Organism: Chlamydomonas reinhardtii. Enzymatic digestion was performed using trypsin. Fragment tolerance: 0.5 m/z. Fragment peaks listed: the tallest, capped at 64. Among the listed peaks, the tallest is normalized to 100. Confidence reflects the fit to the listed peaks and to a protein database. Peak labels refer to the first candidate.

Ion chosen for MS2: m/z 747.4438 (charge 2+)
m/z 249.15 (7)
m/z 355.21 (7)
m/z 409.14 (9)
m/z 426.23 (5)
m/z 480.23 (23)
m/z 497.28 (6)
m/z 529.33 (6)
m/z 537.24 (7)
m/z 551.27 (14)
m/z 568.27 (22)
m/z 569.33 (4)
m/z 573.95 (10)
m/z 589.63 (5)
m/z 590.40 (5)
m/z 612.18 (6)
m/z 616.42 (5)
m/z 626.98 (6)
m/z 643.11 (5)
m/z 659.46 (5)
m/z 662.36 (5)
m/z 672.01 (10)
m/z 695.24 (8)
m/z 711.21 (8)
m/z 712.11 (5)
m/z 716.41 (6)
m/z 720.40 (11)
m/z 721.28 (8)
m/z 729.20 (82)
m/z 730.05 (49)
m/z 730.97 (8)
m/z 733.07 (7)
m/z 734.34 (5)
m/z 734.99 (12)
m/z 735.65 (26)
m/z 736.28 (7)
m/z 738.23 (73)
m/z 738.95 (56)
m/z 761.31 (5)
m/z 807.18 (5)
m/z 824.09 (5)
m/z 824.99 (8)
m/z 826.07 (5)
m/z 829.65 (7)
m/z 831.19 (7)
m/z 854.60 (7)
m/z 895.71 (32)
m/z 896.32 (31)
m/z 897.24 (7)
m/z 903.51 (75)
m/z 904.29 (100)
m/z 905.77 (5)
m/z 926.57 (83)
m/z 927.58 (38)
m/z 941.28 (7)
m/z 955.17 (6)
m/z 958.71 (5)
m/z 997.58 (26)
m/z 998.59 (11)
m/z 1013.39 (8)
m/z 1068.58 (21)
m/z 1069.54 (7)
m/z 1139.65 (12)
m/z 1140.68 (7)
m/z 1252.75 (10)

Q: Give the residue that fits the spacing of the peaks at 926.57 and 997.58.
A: Taking the difference yields 71.01, in agreement with alanine (A), residue mass 71.04.

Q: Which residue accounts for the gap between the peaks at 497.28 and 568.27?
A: Measured gap 70.99 versus residue mass 71.04: a match to alanine (A).

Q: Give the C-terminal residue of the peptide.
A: Arginine, R.

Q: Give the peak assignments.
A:
m/z 355.21: b3
m/z 409.14: b4-NH3
m/z 426.23: b4
m/z 480.23: b5-NH3
m/z 497.28: b5
m/z 551.27: b6-NH3
m/z 568.27: b6
m/z 569.33: b6 isotope
m/z 626.98: y14^2+
m/z 659.46: y7
m/z 716.41: y8
m/z 738.23: precursor-H2O^2+
m/z 926.57: y10
m/z 927.58: y10 isotope
m/z 997.58: y11
m/z 998.59: y11 isotope
m/z 1068.58: y12
m/z 1069.54: y12 isotope
m/z 1139.65: y13
m/z 1140.68: y13 isotope
m/z 1252.75: y14

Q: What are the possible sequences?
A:
- QLLAAAPLGTAAALGR [firm, 99%]